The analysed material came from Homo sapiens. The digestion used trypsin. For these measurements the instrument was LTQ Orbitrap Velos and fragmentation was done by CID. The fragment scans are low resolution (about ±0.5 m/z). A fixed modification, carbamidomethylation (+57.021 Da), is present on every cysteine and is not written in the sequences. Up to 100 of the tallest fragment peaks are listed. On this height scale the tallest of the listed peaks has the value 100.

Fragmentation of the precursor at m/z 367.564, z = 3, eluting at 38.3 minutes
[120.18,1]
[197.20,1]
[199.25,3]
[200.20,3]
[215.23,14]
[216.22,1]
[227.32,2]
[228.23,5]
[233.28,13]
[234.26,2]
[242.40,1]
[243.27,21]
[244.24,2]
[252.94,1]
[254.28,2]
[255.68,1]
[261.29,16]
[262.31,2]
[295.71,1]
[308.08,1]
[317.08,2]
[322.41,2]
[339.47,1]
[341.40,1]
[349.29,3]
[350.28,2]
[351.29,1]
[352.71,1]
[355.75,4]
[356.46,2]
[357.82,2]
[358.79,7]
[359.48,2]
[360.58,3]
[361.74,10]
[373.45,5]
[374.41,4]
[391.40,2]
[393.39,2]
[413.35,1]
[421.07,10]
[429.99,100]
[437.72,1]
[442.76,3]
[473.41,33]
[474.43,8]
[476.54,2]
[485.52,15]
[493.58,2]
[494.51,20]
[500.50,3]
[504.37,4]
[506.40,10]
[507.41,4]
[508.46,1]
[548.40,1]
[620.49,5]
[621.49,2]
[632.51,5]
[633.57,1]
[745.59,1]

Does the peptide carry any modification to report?
Yes. To report: a heavy SILAC label on K9.

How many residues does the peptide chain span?
Its length is 9 residues.

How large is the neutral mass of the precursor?
The value is 1099.670 Da, the product of (m/z − 1.00728) and 3.

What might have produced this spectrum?
LEILQIHTK[+6.0201]
Match confidence: very strong
Also possible: none found

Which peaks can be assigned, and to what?
429.99 = y7++, 243.27 = b2, 494.51 = y8++, 485.52 = y8-H2O++, 215.23 = a2, 361.74 = precursor-H2O+++, 421.07 = y7-H2O++, 632.51 = y5, 355.75 = b6++, 504.37 = y4, 254.28 = y2, 633.57 = y5 M+1